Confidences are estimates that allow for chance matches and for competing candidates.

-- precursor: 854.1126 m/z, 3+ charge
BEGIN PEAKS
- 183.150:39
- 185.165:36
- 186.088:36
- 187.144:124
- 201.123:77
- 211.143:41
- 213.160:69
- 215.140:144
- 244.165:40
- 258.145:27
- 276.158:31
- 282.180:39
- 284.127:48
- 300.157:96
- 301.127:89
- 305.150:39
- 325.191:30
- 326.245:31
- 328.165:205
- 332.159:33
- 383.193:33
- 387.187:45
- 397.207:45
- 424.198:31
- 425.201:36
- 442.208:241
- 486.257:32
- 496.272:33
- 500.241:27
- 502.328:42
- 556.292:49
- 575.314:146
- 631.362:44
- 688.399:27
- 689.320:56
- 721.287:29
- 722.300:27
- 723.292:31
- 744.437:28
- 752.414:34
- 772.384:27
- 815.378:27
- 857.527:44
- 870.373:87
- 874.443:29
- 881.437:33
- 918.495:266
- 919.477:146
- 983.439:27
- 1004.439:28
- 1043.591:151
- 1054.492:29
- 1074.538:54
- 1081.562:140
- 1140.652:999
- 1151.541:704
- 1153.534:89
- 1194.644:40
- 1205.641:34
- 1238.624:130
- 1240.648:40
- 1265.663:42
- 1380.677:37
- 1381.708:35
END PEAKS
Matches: {"VSEAVTC[+57.0215]FLNADLPGELIELLEK": "90%"}
Intensity explained: 30% | Bond coverage: 9 of 22 | From protein: Clathrin heavy chain (SMACR_05963, A0A8S8ZQY1) | Taxon: Sordaria macrospora | Observed mass: 2559.316 Da
What each peak is:
ion	m/z
y10	1140.652
y9	1043.591
int EAV	300.157
int PGE	284.127
b4	387.187
int ADLP	397.207
y5	631.362
y7	857.527
y4	502.328
int DLPG	383.193
b5	486.257
y2	276.158
y6	744.437
y2-H2O	258.145

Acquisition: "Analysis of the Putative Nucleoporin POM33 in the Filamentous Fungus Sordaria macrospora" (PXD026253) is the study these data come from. Organism(s): Sordaria macrospora. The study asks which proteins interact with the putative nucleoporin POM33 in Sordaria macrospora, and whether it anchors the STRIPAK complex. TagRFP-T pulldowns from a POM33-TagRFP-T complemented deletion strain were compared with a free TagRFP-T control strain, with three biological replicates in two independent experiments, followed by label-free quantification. The sample: material: mycelium; medium: biomalt maize medium (BMM), liquid; time: 3 days growth; extract: anti-TagRFP-T pulldown, in-gel tryptic digest. Peptides were generated by digestion with trypsin. Acquisition was done on Q Exactive HF. Fragments with a clear isotope pattern were recalculated as singly charged ions.